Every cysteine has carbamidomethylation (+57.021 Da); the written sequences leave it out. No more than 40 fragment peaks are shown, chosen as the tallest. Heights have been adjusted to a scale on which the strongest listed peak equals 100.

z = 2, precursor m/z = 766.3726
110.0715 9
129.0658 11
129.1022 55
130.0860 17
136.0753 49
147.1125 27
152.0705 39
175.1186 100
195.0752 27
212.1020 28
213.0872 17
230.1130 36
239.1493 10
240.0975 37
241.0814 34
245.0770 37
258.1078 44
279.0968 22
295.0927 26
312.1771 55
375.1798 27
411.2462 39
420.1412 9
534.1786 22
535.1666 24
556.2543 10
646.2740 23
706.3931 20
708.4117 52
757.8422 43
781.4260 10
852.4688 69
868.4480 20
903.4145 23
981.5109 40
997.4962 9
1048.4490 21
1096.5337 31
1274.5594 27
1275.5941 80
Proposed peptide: K(+42.01)VNS(+79.97)Q(+0.98)AKANGVHR 65%; (+42.01)-KVNS(+79.97)Q(+0.98)AKANGVHR 30%
Peak labels, assuming the first:
110.0715  imm(H)
175.1186  y1
312.1771  y2
411.2462  y3
534.1786  b4-17
757.8422  p-17^2+
781.4260  y7
852.4688  y8
981.5109  y9

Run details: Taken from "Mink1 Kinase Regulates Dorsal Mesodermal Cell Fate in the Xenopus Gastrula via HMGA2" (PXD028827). Species: Xenopus tropicalis. Experimental condition: material: whole embryo lysate, soluble fraction; genotype: mink1 crispant; treatment: Cas9 with mink1 sgRNA injection; time: stage 12. Mass spectrometer: LTQ Orbitrap Elite.